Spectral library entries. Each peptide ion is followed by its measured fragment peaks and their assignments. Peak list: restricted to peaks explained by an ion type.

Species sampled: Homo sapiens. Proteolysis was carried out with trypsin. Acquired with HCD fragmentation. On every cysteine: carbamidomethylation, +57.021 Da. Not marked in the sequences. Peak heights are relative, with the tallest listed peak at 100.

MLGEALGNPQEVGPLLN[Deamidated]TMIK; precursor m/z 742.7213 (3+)
147.113	12	y1
155.081	14	int. GP
183.149	16	int. PL-CO
211.144	12	int. PL
217.137	57	a2
226.118	56	int. PQ
245.131	25	b2
258.108	18	int. QE
260.197	12	y2
268.165	13	int. GPL
339.167	16	int. QEV-H2O
355.160	62	int. PQE
357.176	17	int. QEV
371.192	11	int. LGEA
454.230	12	int. PQEV
465.769	33	y8++
492.284	68	y4
502.232	15	b5
607.311	78	y5
615.317	19	b6
720.395	51	y6
769.353	34	b8-NH3
786.379	34	b8
833.478	18	y7
930.534	69	y8
987.553	100	y9
1086.621	30	y10
1140.534	16	b11
1215.663	17	y11
Assignment confidence: very high, 99%

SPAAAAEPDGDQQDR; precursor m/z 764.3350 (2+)
157.097	7	a2
169.097	4	int. PA
175.119	6	y1
185.092	9	b2
214.118	3	int. AAA
238.118	7	b3-H2O
240.134	6	int. PAA
256.129	22	b3
299.171	5	a4
309.155	5	b4-H2O
311.170	5	int. PAAA
327.166	23	b4
370.207	6	a5
380.192	8	b5-H2O
382.208	4	int. PAAAA
398.203	21	b5
441.245	4	a6
451.230	9	b6-H2O
465.697	3	y8++
469.240	15	b6
511.247	3	int. PAAAAE
546.262	11	y4
570.285	3	a7
580.270	7	b7-H2O
598.282	20	b7
718.310	18	y6
720.819	3	y14++
755.328	3	parent-H2O++
833.338	3	y7
930.389	100	y8
1041.423	5	y9-H2O
1059.432	26	y9
1130.468	38	y10
1201.506	26	y11
1272.548	11	y12
1343.571	7	y13
Assignment confidence: very high, 99%

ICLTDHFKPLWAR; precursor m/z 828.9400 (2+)
120.081	34	imm. F
159.092	15	imm. W
175.119	50	y1
187.144	18	int. LT-CO
215.139	24	int. LT
246.128	18	a2
274.123	53	b2
285.134	14	int. HF
432.236	17	y3
527.800	26	y8++
635.834	19	y10++
642.373	100	y5
692.377	19	y11++
712.349	15	a6
740.343	18	b6
770.469	49	y6
772.394	32	y12++
887.404	22	b7
917.542	52	y7
1054.598	49	y8
1169.629	24	y9
1270.672	22	y10
1383.751	20	y11
Assignment confidence: very high, 99%

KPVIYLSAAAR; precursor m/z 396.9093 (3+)
131.082	14	int. SA-CO
136.076	82	imm. Y
143.082	9	int. AA
158.092	17	y1-NH3
159.076	13	int. SA
169.133	11	int. PV-CO
175.119	49	y1
197.128	23	int. PV
201.123	10	int. LS
226.154	11	b2
229.131	13	y2-NH3
246.156	13	y2
307.213	19	b3-H2O
310.212	16	int. PVI
317.193	43	y3
325.223	20	b3
388.230	41	y4
438.307	33	b4
475.262	100	y5
588.346	11	y6
601.370	52	b5
Assignment confidence: very high, 99%